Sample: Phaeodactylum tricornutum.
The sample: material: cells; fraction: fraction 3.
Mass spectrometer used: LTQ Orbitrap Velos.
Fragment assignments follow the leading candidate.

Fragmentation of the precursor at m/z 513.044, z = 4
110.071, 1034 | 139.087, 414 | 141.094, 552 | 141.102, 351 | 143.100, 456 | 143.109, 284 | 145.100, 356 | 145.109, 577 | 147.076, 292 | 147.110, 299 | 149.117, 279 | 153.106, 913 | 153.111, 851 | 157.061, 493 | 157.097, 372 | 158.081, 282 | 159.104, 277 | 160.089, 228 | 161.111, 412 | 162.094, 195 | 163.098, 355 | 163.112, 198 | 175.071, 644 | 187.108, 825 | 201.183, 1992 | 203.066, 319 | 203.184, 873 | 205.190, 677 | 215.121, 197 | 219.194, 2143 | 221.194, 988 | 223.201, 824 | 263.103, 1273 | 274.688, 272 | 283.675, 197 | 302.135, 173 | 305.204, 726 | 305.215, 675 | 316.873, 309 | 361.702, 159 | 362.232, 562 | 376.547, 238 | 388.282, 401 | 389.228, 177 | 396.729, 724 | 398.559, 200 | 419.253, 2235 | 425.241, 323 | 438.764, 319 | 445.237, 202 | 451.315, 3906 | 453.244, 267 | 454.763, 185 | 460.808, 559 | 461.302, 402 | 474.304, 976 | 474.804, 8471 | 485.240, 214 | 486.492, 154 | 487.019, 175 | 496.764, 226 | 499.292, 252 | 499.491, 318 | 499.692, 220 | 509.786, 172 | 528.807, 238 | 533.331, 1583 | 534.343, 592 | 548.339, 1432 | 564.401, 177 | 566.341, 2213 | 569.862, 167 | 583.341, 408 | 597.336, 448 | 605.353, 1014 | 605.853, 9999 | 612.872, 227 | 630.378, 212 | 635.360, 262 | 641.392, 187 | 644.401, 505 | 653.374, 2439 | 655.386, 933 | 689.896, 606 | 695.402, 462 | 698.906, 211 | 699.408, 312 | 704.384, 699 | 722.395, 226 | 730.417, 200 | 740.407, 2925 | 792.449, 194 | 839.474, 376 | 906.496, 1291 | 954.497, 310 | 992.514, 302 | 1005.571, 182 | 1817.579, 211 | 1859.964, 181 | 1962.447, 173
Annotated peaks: 451.315 [y1]; 566.341 [y2]; 283.675 [y2(2+)]; 653.374 [y3]; 740.407 [y4]; 839.474 [y5]; 954.497 [y6]; 362.232 [b1]; 419.253 [b2]; 474.804 [b4(2+)]; 548.339 [b5(2+)]; 605.853 [b6(2+)]; 655.386 [b7(2+)]; 698.906 [b8(2+)]; 635.360 [y3-18]; 722.395 [y4-18]; 361.702 [y4-18(2+)]; 597.336 [b6-17(2+)]; 689.896 [b8-18(2+)]; 147.076 [SS-28 internal]; 157.061 [SS-18 internal]; 175.071 [SS internal]; 187.108 [VS internal]; 203.066 [SD internal]; 263.103 [FD internal]; 302.135 [DVS internal]; 695.402 [K[+304.2054]FD internal]; 792.449 [PK[+304.2054]FD internal]; 305.215 [intact tag]; 699.408 [b8(2+) iso1]
Possible peptides:
1) [+304.2054]-GGPK[+304.2054]FDVSSDK[+304.2054]	99%
Chemical formula: C70[13C]21H149N22[15N]3O27
Bond coverage: 9 of 10
Order taken from the database: P3-K4